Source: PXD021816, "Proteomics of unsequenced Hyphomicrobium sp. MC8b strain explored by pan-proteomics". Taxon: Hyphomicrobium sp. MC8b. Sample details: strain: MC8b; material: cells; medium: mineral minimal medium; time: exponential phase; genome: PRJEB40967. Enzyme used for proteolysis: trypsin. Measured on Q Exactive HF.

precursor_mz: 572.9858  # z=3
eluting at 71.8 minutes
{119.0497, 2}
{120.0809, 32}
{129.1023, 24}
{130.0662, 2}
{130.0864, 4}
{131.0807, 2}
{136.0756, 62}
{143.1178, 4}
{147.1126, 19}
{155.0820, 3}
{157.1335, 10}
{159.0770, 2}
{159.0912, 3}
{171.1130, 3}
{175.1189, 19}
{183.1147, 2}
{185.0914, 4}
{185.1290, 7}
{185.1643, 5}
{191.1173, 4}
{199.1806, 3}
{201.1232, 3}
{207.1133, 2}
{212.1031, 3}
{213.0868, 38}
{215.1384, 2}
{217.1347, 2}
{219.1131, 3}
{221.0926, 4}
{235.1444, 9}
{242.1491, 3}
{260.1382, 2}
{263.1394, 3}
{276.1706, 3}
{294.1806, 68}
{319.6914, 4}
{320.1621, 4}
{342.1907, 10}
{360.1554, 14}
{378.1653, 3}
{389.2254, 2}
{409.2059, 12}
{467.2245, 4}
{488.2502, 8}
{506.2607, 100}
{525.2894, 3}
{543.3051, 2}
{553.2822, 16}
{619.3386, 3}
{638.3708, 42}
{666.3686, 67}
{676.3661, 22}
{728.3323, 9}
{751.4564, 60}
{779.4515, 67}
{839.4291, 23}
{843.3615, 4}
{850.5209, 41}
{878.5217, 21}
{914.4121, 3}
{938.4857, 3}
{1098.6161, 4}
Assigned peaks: 147.1126 y1 +K; 294.1806 y2 +F; 409.2059 y3 +D; 506.2607 y4 +P; 619.3386 y5 +I; 676.3661 y6 +G; 839.4291 y7 +Y; 342.1907 b3 +NAR; 553.2822 b6 +PGG; 666.3686 b7 +L; 779.4515 b8 +L; 878.5217 b9 +V; 1098.6161 b11 +YG; 129.1023 y1-H2O; 130.0864 y1-NH3; 276.1706 y2-H2O; 488.2502 y4-H2O; 525.2894 a6; 638.3708 a7; 751.4564 a8; 850.5209 a9; 143.1178 GL-CO internal; 155.0820 PG internal; 171.1130 GL internal; 185.0914 PD-CO internal; 212.1031 PGG internal; 213.0868 PD internal; 221.0926 YG internal; 235.1444 VY-CO internal; 263.1394 VY internal; 320.1621 VYG internal; 360.1554 PDF internal; 120.0809 immonium F; 136.0756 immonium Y
Sequences that fit: {"NARPGGLLVYGIPDFK": "almost certain"}
Calculated mass: 1715.9359 Da
Precursor mass error: -0.2 ppm
Observed mass: 1715.936 Da
Order taken from the database: N1-R3, P4-G6